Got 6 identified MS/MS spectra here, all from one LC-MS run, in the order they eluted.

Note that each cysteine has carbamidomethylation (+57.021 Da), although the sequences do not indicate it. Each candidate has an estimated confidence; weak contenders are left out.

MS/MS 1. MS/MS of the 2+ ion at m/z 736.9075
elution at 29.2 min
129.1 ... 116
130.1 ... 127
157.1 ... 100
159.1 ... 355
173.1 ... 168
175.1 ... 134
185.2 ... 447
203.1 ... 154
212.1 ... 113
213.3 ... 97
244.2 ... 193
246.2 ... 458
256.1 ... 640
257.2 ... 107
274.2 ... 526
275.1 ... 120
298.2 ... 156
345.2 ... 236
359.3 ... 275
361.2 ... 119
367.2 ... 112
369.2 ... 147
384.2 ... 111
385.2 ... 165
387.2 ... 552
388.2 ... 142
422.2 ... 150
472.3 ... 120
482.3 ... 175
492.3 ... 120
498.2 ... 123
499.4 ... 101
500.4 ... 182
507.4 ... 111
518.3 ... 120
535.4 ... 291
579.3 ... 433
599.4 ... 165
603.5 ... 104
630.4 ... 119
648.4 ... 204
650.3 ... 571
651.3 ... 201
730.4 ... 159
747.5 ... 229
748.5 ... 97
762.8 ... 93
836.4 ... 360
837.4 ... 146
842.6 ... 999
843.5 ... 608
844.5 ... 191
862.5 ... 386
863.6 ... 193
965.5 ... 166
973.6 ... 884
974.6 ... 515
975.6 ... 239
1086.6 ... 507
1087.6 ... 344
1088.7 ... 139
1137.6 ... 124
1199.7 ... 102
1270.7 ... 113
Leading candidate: TTALIMPDTAITPK (confidence 99%)
Identified fragments:
129.1 ... 116 y1-H2O
130.1 ... 127 y1-NH3
157.1 ... 100 unassigned
159.1 ... 355 unassigned
173.1 ... 168 unassigned
175.1 ... 134 a2
185.2 ... 447 b2-H2O
203.1 ... 154 b2
212.1 ... 113 unassigned
213.3 ... 97 unassigned
244.2 ... 193 y2
246.2 ... 458 a3
256.1 ... 640 b3-H2O
257.2 ... 107 unassigned
274.2 ... 526 b3
275.1 ... 120 unassigned
298.2 ... 156 unassigned
345.2 ... 236 y3
359.3 ... 275 a4
361.2 ... 119 unassigned
367.2 ... 112 unassigned
369.2 ... 147 b4-H2O
384.2 ... 111 unassigned
385.2 ... 165 unassigned
387.2 ... 552 b4
388.2 ... 142 b4 iso1
422.2 ... 150 unassigned
472.3 ... 120 a5
482.3 ... 175 b5-H2O
492.3 ... 120 unassigned
498.2 ... 123 unassigned
499.4 ... 101 unassigned
500.4 ... 182 b5
507.4 ... 111 unassigned
518.3 ... 120 unassigned
535.4 ... 291 unassigned
579.3 ... 433 unassigned
599.4 ... 165 unassigned
603.5 ... 104 a6
630.4 ... 119 y6
648.4 ... 204 unassigned
650.3 ... 571 unassigned
651.3 ... 201 unassigned
730.4 ... 159 unassigned
747.5 ... 229 unassigned
748.5 ... 97 unassigned
762.8 ... 93 unassigned
836.4 ... 360 unassigned
837.4 ... 146 unassigned
842.6 ... 999 y8
843.5 ... 608 unassigned
844.5 ... 191 unassigned
862.5 ... 386 unassigned
863.6 ... 193 unassigned
965.5 ... 166 unassigned
973.6 ... 884 y9
974.6 ... 515 y9 iso1
975.6 ... 239 unassigned
1086.6 ... 507 y10
1087.6 ... 344 y10 iso1
1088.7 ... 139 unassigned
1137.6 ... 124 unassigned
1199.7 ... 102 y11
1270.7 ... 113 y12

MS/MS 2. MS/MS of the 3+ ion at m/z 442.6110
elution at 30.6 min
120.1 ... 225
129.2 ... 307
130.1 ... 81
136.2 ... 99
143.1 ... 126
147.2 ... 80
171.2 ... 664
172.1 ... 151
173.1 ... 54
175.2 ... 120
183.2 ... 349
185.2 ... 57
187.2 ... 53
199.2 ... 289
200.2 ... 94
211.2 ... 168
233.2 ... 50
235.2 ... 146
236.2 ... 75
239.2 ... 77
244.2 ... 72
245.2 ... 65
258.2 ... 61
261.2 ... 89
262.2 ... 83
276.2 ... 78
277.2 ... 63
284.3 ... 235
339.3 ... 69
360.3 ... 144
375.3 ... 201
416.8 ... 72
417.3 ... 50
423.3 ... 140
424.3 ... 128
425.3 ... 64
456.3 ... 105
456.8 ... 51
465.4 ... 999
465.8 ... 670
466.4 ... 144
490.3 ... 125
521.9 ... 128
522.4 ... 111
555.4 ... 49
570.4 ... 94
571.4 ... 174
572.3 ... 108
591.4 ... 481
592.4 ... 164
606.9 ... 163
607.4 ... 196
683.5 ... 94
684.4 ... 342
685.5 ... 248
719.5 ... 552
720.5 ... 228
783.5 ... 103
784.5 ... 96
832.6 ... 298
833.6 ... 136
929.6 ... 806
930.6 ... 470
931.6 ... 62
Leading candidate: LGLIPLKTDLSR (confidence 99%)
Identified fragments:
120.1 ... 225 unassigned
129.2 ... 307 unassigned
130.1 ... 81 unassigned
136.2 ... 99 unassigned
143.1 ... 126 unassigned
147.2 ... 80 unassigned
171.2 ... 664 b2
172.1 ... 151 unassigned
173.1 ... 54 unassigned
175.2 ... 120 y1
183.2 ... 349 unassigned
185.2 ... 57 unassigned
187.2 ... 53 unassigned
199.2 ... 289 unassigned
200.2 ... 94 unassigned
211.2 ... 168 unassigned
233.2 ... 50 unassigned
235.2 ... 146 unassigned
236.2 ... 75 unassigned
239.2 ... 77 unassigned
244.2 ... 72 y2-H2O
245.2 ... 65 unassigned
258.2 ... 61 unassigned
261.2 ... 89 unassigned
262.2 ... 83 y2
276.2 ... 78 unassigned
277.2 ... 63 unassigned
284.3 ... 235 b3
339.3 ... 69 unassigned
360.3 ... 144 y6 2+
375.3 ... 201 y3
416.8 ... 72 y7 2+
417.3 ... 50 unassigned
423.3 ... 140 unassigned
424.3 ... 128 unassigned
425.3 ... 64 unassigned
456.3 ... 105 y8-H2O 2+
456.8 ... 51 unassigned
465.4 ... 999 y8 2+
465.8 ... 670 unassigned
466.4 ... 144 unassigned
490.3 ... 125 y4
521.9 ... 128 y9 2+
522.4 ... 111 unassigned
555.4 ... 49 unassigned
570.4 ... 94 unassigned
571.4 ... 174 unassigned
572.3 ... 108 unassigned
591.4 ... 481 y5
592.4 ... 164 y5 iso1
606.9 ... 163 y11 2+
607.4 ... 196 unassigned
683.5 ... 94 unassigned
684.4 ... 342 unassigned
685.5 ... 248 unassigned
719.5 ... 552 y6
720.5 ... 228 y6 iso1
783.5 ... 103 unassigned
784.5 ... 96 unassigned
832.6 ... 298 y7
833.6 ... 136 y7 iso1
929.6 ... 806 y8
930.6 ... 470 y8 iso1
931.6 ... 62 unassigned

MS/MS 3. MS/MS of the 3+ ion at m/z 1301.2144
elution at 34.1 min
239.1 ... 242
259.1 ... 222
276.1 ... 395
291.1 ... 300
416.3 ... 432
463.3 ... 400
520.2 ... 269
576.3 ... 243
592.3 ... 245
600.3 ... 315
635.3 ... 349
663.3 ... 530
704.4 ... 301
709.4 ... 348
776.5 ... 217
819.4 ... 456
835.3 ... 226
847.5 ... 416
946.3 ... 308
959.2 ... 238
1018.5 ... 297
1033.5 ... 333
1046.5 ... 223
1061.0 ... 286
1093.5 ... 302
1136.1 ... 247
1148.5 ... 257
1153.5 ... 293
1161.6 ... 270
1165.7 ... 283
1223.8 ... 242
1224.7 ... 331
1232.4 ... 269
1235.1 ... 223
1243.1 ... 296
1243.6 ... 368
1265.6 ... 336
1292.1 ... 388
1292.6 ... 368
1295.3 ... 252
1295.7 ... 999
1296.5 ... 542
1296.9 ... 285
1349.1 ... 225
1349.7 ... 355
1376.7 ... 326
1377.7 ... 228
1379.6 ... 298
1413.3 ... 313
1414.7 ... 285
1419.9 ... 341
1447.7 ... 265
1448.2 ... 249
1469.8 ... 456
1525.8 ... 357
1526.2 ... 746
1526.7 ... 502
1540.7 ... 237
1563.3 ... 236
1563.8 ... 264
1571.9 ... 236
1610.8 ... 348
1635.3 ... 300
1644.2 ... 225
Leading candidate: FQDEDGCPDSVVHQTVGDYDGDGIFDDVDQCPTAK (confidence 90%)
Identified fragments:
239.1 ... 242 unassigned
259.1 ... 222 b2-NH3
276.1 ... 395 b2
291.1 ... 300 unassigned
416.3 ... 432 y4
463.3 ... 400 unassigned
520.2 ... 269 b4
576.3 ... 243 y5
592.3 ... 245 unassigned
600.3 ... 315 unassigned
635.3 ... 349 b5
663.3 ... 530 unassigned
704.4 ... 301 y6
709.4 ... 348 unassigned
776.5 ... 217 unassigned
819.4 ... 456 y7
835.3 ... 226 b7-NH3
847.5 ... 416 unassigned
946.3 ... 308 unassigned
959.2 ... 238 unassigned
1018.5 ... 297 unassigned
1033.5 ... 333 y9
1046.5 ... 223 unassigned
1061.0 ... 286 unassigned
1093.5 ... 302 unassigned
1136.1 ... 247 unassigned
1148.5 ... 257 y10
1153.5 ... 293 unassigned
1161.6 ... 270 b21 2+
1165.7 ... 283 unassigned
1223.8 ... 242 unassigned
1224.7 ... 331 unassigned
1232.4 ... 269 b11-H2O
1235.1 ... 223 unassigned
1243.1 ... 296 unassigned
1243.6 ... 368 unassigned
1265.6 ... 336 unassigned
1292.1 ... 388 unassigned
1292.6 ... 368 unassigned
1295.3 ... 252 unassigned
1295.7 ... 999 y11
1296.5 ... 542 unassigned
1296.9 ... 285 unassigned
1349.1 ... 225 unassigned
1349.7 ... 355 b12
1376.7 ... 326 unassigned
1377.7 ... 228 unassigned
1379.6 ... 298 unassigned
1413.3 ... 313 unassigned
1414.7 ... 285 unassigned
1419.9 ... 341 y26 2+
1447.7 ... 265 y13-H2O
1448.2 ... 249 unassigned
1469.8 ... 456 unassigned
1525.8 ... 357 y28 2+
1526.2 ... 746 unassigned
1526.7 ... 502 unassigned
1540.7 ... 237 unassigned
1563.3 ... 236 unassigned
1563.8 ... 264 y14-NH3
1571.9 ... 236 unassigned
1610.8 ... 348 unassigned
1635.3 ... 300 unassigned
1644.2 ... 225 unassigned

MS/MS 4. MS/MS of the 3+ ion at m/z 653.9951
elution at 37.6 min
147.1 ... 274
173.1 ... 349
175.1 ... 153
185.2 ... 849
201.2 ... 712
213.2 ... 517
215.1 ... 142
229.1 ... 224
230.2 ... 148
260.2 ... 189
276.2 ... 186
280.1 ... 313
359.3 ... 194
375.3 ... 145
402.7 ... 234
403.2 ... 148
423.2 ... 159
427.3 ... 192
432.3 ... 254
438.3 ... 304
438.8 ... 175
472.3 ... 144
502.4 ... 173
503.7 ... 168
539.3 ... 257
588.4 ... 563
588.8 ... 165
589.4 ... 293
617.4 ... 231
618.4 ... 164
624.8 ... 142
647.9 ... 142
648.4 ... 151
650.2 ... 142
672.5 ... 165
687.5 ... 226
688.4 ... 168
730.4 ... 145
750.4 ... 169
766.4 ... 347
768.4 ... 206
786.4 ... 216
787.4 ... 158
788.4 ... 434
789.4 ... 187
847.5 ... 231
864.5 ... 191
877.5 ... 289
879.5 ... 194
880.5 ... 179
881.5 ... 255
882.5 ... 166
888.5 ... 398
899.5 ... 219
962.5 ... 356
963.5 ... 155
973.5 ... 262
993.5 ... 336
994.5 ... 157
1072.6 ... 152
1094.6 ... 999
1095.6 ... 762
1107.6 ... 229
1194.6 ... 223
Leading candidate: IFHVDSSLVDCVGVGPMK (confidence 99%)
Identified fragments:
147.1 ... 274 y1
173.1 ... 349 unassigned
175.1 ... 153 unassigned
185.2 ... 849 unassigned
201.2 ... 712 unassigned
213.2 ... 517 unassigned
215.1 ... 142 unassigned
229.1 ... 224 unassigned
230.2 ... 148 unassigned
260.2 ... 189 y2-H2O
276.2 ... 186 unassigned
280.1 ... 313 unassigned
359.3 ... 194 unassigned
375.3 ... 145 y3
402.7 ... 234 unassigned
403.2 ... 148 unassigned
423.2 ... 159 unassigned
427.3 ... 192 unassigned
432.3 ... 254 y4
438.3 ... 304 unassigned
438.8 ... 175 unassigned
472.3 ... 144 unassigned
502.4 ... 173 unassigned
503.7 ... 168 unassigned
539.3 ... 257 unassigned
588.4 ... 563 y6
588.8 ... 165 unassigned
589.4 ... 293 unassigned
617.4 ... 231 unassigned
618.4 ... 164 unassigned
624.8 ... 142 unassigned
647.9 ... 142 unassigned
648.4 ... 151 unassigned
650.2 ... 142 unassigned
672.5 ... 165 unassigned
687.5 ... 226 y7
688.4 ... 168 unassigned
730.4 ... 145 unassigned
750.4 ... 169 unassigned
766.4 ... 347 unassigned
768.4 ... 206 b7-H2O
786.4 ... 216 b7
787.4 ... 158 unassigned
788.4 ... 434 unassigned
789.4 ... 187 unassigned
847.5 ... 231 y8
864.5 ... 191 unassigned
877.5 ... 289 unassigned
879.5 ... 194 unassigned
880.5 ... 179 unassigned
881.5 ... 255 b8-H2O
882.5 ... 166 b8-H2O iso1
888.5 ... 398 unassigned
899.5 ... 219 b8
962.5 ... 356 y9
963.5 ... 155 y9 iso1
973.5 ... 262 unassigned
993.5 ... 336 unassigned
994.5 ... 157 unassigned
1072.6 ... 152 unassigned
1094.6 ... 999 unassigned
1095.6 ... 762 unassigned
1107.6 ... 229 unassigned
1194.6 ... 223 unassigned

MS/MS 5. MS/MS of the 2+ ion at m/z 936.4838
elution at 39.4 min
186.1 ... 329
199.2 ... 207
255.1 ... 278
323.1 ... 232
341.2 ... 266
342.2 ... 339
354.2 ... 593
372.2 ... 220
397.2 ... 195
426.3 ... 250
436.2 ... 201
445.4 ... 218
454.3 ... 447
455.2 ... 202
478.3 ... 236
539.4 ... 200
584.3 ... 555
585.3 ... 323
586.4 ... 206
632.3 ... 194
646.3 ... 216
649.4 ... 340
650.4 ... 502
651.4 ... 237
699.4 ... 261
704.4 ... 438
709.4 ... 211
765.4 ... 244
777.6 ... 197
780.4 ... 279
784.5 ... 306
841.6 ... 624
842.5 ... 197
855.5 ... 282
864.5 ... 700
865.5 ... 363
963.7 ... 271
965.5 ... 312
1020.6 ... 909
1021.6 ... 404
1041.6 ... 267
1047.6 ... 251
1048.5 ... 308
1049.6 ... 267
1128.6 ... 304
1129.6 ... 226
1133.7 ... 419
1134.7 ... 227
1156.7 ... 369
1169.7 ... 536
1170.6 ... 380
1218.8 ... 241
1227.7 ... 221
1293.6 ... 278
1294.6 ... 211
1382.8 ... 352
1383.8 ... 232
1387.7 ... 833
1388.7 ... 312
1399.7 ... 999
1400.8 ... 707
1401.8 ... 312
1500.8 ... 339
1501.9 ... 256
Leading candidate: NASVICADSLGPLENLAK (confidence 99%)
Identified fragments:
186.1 ... 329 b2
199.2 ... 207 unassigned
255.1 ... 278 b3-H2O
323.1 ... 232 unassigned
341.2 ... 266 unassigned
342.2 ... 339 unassigned
354.2 ... 593 b4-H2O
372.2 ... 220 b4
397.2 ... 195 unassigned
426.3 ... 250 unassigned
436.2 ... 201 unassigned
445.4 ... 218 y4
454.3 ... 447 unassigned
455.2 ... 202 unassigned
478.3 ... 236 unassigned
539.4 ... 200 unassigned
584.3 ... 555 unassigned
585.3 ... 323 unassigned
586.4 ... 206 unassigned
632.3 ... 194 unassigned
646.3 ... 216 unassigned
649.4 ... 340 unassigned
650.4 ... 502 unassigned
651.4 ... 237 unassigned
699.4 ... 261 b7-NH3
704.4 ... 438 unassigned
709.4 ... 211 unassigned
765.4 ... 244 unassigned
777.6 ... 197 unassigned
780.4 ... 279 unassigned
784.5 ... 306 y7
841.6 ... 624 y8
842.5 ... 197 y8 iso1
855.5 ... 282 unassigned
864.5 ... 700 unassigned
865.5 ... 363 unassigned
963.7 ... 271 unassigned
965.5 ... 312 unassigned
1020.6 ... 909 unassigned
1021.6 ... 404 unassigned
1041.6 ... 267 y10
1047.6 ... 251 unassigned
1048.5 ... 308 unassigned
1049.6 ... 267 unassigned
1128.6 ... 304 unassigned
1129.6 ... 226 unassigned
1133.7 ... 419 unassigned
1134.7 ... 227 unassigned
1156.7 ... 369 y11
1169.7 ... 536 unassigned
1170.6 ... 380 unassigned
1218.8 ... 241 unassigned
1227.7 ... 221 y12
1293.6 ... 278 unassigned
1294.6 ... 211 unassigned
1382.8 ... 352 unassigned
1383.8 ... 232 unassigned
1387.7 ... 833 y13
1388.7 ... 312 y13 iso1
1399.7 ... 999 unassigned
1400.8 ... 707 unassigned
1401.8 ... 312 unassigned
1500.8 ... 339 y14
1501.9 ... 256 y14 iso1

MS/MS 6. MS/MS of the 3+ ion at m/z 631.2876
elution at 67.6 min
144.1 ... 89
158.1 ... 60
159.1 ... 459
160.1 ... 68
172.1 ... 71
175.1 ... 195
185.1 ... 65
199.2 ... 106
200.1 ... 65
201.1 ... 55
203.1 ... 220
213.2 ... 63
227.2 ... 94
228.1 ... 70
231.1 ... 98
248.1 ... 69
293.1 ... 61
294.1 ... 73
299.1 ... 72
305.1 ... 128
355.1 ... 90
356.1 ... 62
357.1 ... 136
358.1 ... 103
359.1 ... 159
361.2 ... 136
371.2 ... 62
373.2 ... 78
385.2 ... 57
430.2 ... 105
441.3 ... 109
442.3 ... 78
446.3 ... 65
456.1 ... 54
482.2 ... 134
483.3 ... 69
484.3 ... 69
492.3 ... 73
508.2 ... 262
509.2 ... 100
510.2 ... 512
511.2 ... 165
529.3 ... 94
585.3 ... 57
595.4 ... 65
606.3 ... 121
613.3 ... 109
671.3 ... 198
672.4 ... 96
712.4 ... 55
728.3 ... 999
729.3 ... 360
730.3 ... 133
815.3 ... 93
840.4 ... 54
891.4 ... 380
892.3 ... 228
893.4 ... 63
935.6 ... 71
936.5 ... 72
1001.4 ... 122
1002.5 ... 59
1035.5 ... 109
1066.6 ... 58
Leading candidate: MVQAVDGNWYGYFADR (confidence 99%)
Identified fragments:
144.1 ... 89 unassigned
158.1 ... 60 y1-NH3
159.1 ... 459 imm(W)
160.1 ... 68 unassigned
172.1 ... 71 unassigned
175.1 ... 195 y1
185.1 ... 65 unassigned
199.2 ... 106 unassigned
200.1 ... 65 unassigned
201.1 ... 55 unassigned
203.1 ... 220 a2
213.2 ... 63 b2-H2O
227.2 ... 94 unassigned
228.1 ... 70 unassigned
231.1 ... 98 b2
248.1 ... 69 unassigned
293.1 ... 61 unassigned
294.1 ... 73 unassigned
299.1 ... 72 unassigned
305.1 ... 128 unassigned
355.1 ... 90 unassigned
356.1 ... 62 unassigned
357.1 ... 136 unassigned
358.1 ... 103 unassigned
359.1 ... 159 b3
361.2 ... 136 y3
371.2 ... 62 unassigned
373.2 ... 78 unassigned
385.2 ... 57 unassigned
430.2 ... 105 b4
441.3 ... 109 unassigned
442.3 ... 78 unassigned
446.3 ... 65 y7 2+
456.1 ... 54 unassigned
482.2 ... 134 unassigned
483.3 ... 69 unassigned
484.3 ... 69 unassigned
492.3 ... 73 b9-H2O 2+
508.2 ... 262 y4
509.2 ... 100 y4 iso1
510.2 ... 512 unassigned
511.2 ... 165 unassigned
529.3 ... 94 b5
585.3 ... 57 unassigned
595.4 ... 65 unassigned
606.3 ... 121 unassigned
613.3 ... 109 unassigned
671.3 ... 198 y5
672.4 ... 96 y5 iso1
712.4 ... 55 unassigned
728.3 ... 999 y6
729.3 ... 360 y6 iso1
730.3 ... 133 unassigned
815.3 ... 93 b8
840.4 ... 54 unassigned
891.4 ... 380 y7
892.3 ... 228 y7 iso1
893.4 ... 63 unassigned
935.6 ... 71 unassigned
936.5 ... 72 unassigned
1001.4 ... 122 b9
1002.5 ... 59 b9 iso1
1035.5 ... 109 unassigned
1066.6 ... 58 unassigned

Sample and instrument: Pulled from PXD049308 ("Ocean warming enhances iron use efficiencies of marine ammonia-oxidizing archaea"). The sample was prepared from Nitrosopumilus maritimus SCM1. The study asks how growth temperature and iron availability interact to shape iron requirements and iron use efficiency in the marine ammonia-oxidizing archaeon Nitrosopumilus maritimus SCM1. Cultures were grown at 23, 27 and 32 °C under low-iron (250 nM) and high-iron (1.25 µM) conditions, and whole-cell proteomes were compared. Conditions of this sample: strain: SCM1; material: whole cells; medium: trace metal clean medium with 1 mM ammonia. For digestion, trypsin was used. Instrument = Orbitrap Fusion. Fragment masses are of low resolution, good to about 0.5 m/z.